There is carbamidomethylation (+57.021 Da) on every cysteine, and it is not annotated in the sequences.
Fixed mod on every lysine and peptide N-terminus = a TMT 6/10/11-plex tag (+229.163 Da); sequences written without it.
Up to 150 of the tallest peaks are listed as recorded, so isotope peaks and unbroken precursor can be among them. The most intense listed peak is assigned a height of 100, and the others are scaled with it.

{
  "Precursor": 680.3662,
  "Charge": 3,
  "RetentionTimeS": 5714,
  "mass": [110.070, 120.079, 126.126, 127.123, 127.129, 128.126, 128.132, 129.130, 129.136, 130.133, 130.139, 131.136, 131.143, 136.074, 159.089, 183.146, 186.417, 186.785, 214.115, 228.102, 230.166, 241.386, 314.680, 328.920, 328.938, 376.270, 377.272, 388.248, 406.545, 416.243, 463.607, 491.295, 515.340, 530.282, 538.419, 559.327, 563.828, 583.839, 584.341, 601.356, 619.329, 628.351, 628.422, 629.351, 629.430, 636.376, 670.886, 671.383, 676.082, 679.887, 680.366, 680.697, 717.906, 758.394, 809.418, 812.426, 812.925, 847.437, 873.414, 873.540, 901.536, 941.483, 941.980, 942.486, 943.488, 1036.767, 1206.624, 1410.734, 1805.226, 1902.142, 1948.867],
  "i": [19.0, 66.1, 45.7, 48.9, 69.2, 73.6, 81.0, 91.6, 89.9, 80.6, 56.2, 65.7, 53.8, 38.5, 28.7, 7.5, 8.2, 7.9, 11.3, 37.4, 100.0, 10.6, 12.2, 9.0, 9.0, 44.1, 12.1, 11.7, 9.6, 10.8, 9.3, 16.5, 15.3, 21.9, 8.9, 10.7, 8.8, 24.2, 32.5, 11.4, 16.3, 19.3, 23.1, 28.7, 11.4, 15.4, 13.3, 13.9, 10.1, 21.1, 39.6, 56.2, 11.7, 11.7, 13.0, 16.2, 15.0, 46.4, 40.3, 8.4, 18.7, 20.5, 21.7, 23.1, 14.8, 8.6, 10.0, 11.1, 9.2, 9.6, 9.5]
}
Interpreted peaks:
m/z 120.08: imm. F
m/z 126.13: tag reporter
m/z 127.12: tag reporter
m/z 127.13: tag reporter
m/z 128.13: tag reporter
m/z 128.13: tag reporter
m/z 129.13: tag reporter
m/z 129.14: tag reporter
m/z 130.13: tag reporter
m/z 130.14: tag reporter
m/z 131.14: tag reporter
m/z 131.14: tag reporter
m/z 159.09: imm. W
m/z 230.17: intact tag
m/z 376.27: y1
m/z 377.27: y1 M+1
m/z 388.25: a1
m/z 416.24: b1
m/z 515.34: y2-NH3
m/z 530.28: b2
m/z 583.84: y7++
m/z 584.34: y7++ M+1
m/z 601.36: a3
m/z 628.42: y3-NH3
m/z 629.35: b3
m/z 629.43: y3-NH3 M+1
m/z 680.37: parent+++
m/z 680.70: parent+++ M+1
m/z 758.39: b4
m/z 812.43: y11++
m/z 812.93: y11++ M+1
m/z 873.41: b5
m/z 901.54: y5-NH3
m/z 1410.73: y9
Best hit: WNVEDTFSWLRK
Match confidence: near certain, 99%
Mods: only the fixed ones
Calculated mass: 2038.1042 Da
Error: -13.4 ppm
Bonds covered: 6 of 11
Source protein: mRNA (2'-O-methyladenosine-N(6)-)-methyltransferase (Pcif1, P59114)
Location: 313-324
Species: Mus musculus

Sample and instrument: The sample was obtained from Mus musculus. The proteins underwent trypsin digestion. The fragmentation method was HCD, and the measurements were made on Orbitrap Exploris 240.